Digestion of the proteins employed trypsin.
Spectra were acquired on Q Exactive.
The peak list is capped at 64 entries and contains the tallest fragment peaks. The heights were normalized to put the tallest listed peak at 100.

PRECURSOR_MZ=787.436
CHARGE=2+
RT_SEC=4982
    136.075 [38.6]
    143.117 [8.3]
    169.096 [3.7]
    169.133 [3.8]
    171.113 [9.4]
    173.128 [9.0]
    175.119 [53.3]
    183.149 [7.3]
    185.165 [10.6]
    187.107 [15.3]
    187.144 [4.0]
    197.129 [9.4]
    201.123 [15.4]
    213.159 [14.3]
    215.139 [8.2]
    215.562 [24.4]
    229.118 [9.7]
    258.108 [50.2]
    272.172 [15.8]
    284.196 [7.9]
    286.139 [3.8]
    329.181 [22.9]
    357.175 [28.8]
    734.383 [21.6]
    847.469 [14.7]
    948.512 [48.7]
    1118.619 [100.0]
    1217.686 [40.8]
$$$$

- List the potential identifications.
  1. AADVVGLTIAEYVPR	99%

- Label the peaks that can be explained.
  175.119: y(1) | 272.172: y(2) | 734.383: y(6) | 847.469: y(7) | 948.512: y(8) | 1118.619: y(10) | 1217.686: y(11) | 258.108: b(3) | 357.175: b(4) | 329.181: a(4) | 143.117: int GL-CO | 169.133: int VP-CO | 171.113: int GL | 187.144: int LT-CO | 197.129: int VP | 215.139: int LT | 286.139: int ADV | 136.075: imm(Y)

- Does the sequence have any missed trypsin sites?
  There are none.

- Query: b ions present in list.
  b3 and b4.